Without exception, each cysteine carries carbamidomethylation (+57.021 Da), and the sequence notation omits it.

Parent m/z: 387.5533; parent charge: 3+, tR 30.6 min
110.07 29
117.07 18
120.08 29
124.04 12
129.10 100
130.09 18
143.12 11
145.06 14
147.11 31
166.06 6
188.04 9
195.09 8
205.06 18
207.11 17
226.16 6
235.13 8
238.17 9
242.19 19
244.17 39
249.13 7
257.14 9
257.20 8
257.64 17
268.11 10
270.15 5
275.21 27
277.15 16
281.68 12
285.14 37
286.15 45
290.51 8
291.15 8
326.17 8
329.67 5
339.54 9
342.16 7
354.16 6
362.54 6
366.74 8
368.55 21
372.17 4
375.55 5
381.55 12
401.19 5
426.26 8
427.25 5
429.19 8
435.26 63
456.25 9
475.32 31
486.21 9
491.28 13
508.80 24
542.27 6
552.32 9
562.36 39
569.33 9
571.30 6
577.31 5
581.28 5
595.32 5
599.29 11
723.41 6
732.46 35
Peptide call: GSFHGLSSLKK - secure, 99%
PTMs: none | Elemental formula: C52H85N15O15 | Share of listed intensity explained: 70% | Bond coverage: 9 of 10
Peak assignments: 129.10: y1-18, 435.26: y8^2+, 562.36: y5, 285.14: FH internal, 732.46: y7, 475.32: y4, 147.11: y1, 120.08: imm F, 110.07: imm H, 275.21: y2, 508.80: y9^2+, 368.55: y10^3+, 242.19: LK internal, 117.07: a2, 130.09: y1-17, 145.06: b2, 381.55: parent-18^3+, 281.68: y5^2+, 599.29: b6, 339.54: y9^3+, 257.14: FH-28 internal, 486.21: b5, 238.17: y4^2+, 552.32: y10^2+, 195.09: HG internal, 290.51: y8^3+, 366.74: y7^2+, 426.26: y8-18^2+, 257.20: y2-18, 429.19: b4, 291.15: b6-18^2+, 342.16: FHG internal, 354.16: SFH-18 internal, 571.30: a6, 581.28: b6-18, 401.19: a4, 372.17: SFH internal

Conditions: organism=Homo sapiens. Ion dissociation was performed by HCD.